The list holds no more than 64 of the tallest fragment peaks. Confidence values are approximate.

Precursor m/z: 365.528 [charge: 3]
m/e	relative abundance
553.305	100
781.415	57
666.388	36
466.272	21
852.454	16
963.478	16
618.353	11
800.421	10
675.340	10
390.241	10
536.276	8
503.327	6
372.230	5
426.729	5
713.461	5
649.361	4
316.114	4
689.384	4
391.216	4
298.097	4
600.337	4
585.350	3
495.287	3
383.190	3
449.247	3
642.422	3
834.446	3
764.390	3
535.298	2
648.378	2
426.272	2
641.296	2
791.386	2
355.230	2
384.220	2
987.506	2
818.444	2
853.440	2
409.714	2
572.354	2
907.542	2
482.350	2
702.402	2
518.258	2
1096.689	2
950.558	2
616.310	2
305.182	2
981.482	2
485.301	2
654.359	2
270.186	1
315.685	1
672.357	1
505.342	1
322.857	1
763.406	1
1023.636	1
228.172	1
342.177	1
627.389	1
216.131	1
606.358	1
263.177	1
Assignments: y4 at 503.327; y5 at 666.388; y6 at 781.415; y6++ at 391.216; y7 at 852.454; y7++ at 426.729; y8 at 981.482; b8 at 963.478; y4-H2O at 485.301; y5-H2O at 648.378; y5-NH3 at 649.361; y6-H2O at 763.406; y6-NH3 at 764.390; y7-H2O at 834.446; EAD internal at 316.114; DKK internal at 372.230; YDKK internal at 535.298
Best match: LEADYDKKL
Posterior probability: 0.99
Runners-up: none close
Elemental formula: C49H79N11O17
Bond coverage: 6 of 8
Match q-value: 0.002
Source protein: Regulator of nonsense transcripts 1 (UPF1, Q92900)
Organism: Homo sapiens
Order taken from the database: D6-K8

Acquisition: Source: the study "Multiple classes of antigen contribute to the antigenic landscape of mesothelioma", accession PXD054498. Material from Homo sapiens was analysed. Sample conditions: material: pleural effusion cells; clinical group: epithelioid malignant pleural mesothelioma; extract: HLA class I peptides (W6/32 immunoprecipitation). There was no protease digestion in this experiment. The peptides were measured on Bruker Daltonics timsTOF series.